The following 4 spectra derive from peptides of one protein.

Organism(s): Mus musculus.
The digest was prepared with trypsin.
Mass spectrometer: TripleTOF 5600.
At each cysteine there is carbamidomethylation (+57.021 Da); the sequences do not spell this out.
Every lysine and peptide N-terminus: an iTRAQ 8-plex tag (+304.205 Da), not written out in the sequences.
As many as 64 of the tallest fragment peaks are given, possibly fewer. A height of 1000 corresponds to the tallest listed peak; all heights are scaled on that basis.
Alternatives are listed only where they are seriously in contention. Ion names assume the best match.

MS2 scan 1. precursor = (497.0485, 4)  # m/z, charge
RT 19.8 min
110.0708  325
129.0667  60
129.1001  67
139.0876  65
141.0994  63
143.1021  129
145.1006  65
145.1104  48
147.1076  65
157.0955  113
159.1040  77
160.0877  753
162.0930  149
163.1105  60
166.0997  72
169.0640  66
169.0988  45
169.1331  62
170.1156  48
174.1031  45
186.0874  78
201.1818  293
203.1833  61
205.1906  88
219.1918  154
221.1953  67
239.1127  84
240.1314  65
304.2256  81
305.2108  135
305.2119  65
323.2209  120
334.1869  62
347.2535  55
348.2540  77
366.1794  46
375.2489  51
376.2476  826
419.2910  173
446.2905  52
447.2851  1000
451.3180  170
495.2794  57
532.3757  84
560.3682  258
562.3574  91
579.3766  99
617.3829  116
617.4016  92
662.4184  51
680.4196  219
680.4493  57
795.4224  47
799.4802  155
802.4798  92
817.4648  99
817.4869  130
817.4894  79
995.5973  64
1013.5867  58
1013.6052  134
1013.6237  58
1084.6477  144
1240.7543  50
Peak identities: 110.07 immonium H, 157.10 int(GV), 169.10 int(AP), 186.09 int(GQ), 239.11 int(HT), 305.21 intact tag, 334.19 int(PVH), 348.25 a1, 376.25 b1, 419.29 a2, 447.29 b2, 451.32 y1, 532.38 a3, 560.37 b3, 562.36 y2-NH3, 579.38 y2, 617.40 b4, 662.42 y3-H2O, 680.42 y3, 799.48 y4-H2O, 802.48 b6, 817.49 y4, 995.60 y6-H2O, 1013.61 y6, 1084.65 y7, 1240.75 y9
Top candidate: AALGQGVAPVHTQK
Confidence: 0.99

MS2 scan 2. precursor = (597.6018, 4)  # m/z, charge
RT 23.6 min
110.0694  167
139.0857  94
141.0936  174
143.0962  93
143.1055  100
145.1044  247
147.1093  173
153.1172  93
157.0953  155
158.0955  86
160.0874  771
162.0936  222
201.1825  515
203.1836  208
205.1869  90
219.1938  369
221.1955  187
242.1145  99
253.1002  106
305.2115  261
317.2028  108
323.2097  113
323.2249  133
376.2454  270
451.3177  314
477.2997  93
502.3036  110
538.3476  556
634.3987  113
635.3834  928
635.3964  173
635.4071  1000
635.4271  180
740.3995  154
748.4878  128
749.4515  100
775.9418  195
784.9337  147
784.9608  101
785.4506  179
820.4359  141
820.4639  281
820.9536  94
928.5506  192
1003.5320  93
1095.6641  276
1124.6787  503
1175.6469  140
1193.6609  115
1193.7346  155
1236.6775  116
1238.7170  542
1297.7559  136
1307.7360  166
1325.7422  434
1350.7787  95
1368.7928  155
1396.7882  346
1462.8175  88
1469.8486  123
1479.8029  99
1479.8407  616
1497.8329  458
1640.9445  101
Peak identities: 305.21 intact tag, 376.25 b1, 451.32 y1, 477.30 b2, 538.35 y2, 635.41 y3, 748.49 y4, 775.94 b13-H2O^2, 784.93 b13^2, 820.46 b14^2, 820.95 y14-NH3^2, 928.55 b6, 1124.68 b8, 1238.72 b9, 1297.76 a10, 1307.74 b10-H2O, 1325.74 b10, 1368.79 a11, 1396.79 b11, 1479.84 b12-H2O, 1497.83 b12, 1640.94 y14-NH3
Top candidate: ATPRPTPVNSATAALPSK
Confidence: 0.99

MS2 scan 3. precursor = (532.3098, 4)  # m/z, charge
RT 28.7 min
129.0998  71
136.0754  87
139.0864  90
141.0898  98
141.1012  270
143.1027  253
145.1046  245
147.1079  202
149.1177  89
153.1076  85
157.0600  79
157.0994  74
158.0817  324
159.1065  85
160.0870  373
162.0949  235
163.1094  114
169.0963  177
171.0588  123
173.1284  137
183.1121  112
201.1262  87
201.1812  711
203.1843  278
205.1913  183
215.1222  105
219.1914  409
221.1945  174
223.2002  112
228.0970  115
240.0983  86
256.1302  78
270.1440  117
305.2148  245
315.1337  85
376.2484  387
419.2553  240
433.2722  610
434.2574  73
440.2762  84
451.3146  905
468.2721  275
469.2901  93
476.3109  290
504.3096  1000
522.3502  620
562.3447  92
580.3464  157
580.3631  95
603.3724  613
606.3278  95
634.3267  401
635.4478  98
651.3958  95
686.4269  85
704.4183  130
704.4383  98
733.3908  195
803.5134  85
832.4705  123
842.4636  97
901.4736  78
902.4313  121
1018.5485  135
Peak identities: 376.25 b1, 433.27 b2, 451.31 y1, 476.31 a3, 504.31 b3, 522.35 y2, 580.35 y9-H2O^2, 603.37 b4, 635.45 y3, 704.42 b5, 803.51 y5, 1018.55 b9-H2O
Top candidate: AGAVTSSASLSSPALAK
Confidence: 0.99

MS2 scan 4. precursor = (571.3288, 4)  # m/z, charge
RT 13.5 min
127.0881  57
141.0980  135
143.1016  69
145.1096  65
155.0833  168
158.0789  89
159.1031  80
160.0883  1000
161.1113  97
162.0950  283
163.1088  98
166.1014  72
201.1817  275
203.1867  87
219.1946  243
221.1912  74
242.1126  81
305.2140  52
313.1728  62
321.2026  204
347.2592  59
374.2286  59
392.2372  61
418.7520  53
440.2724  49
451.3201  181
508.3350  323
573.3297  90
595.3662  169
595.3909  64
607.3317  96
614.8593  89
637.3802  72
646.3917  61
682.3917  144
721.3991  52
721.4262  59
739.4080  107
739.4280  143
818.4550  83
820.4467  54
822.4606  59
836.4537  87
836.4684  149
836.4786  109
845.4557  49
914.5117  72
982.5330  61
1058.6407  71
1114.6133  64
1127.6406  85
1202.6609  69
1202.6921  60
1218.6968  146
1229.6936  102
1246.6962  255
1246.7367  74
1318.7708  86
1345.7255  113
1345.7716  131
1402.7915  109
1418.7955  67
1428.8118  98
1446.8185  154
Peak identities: 242.11 int(PGS), 392.24 b1, 451.32 y1, 508.34 y2, 573.33 b8^2, 595.37 y3, 607.33 b3, 614.86 b9-H2O^2, 682.39 y4, 721.43 y5-H2O, 739.43 y5, 818.46 y6-H2O, 836.48 y6, 1058.64 b7, 1127.64 b8-H2O, 1218.70 a9, 1229.69 b9-NH3, 1246.70 b9, 1345.77 b10, 1402.79 y12-H2O, 1428.81 b11-H2O, 1446.82 b11
Top candidate: SSQVRPVSTVTPGSSGK
Confidence: 0.99

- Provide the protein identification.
  Treacle protein (Tcof1, O08784).

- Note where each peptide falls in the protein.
  ATPRPTPVNSATAALPSK (103-120), SSQVRPVSTVTPGSSGK (443-459), AGAVTSSASLSSPALAK (582-598), AALGQGVAPVHTQK (636-649).

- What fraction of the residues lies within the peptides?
  Residues covered: 66; residues in the protein: 1320; coverage: 5%.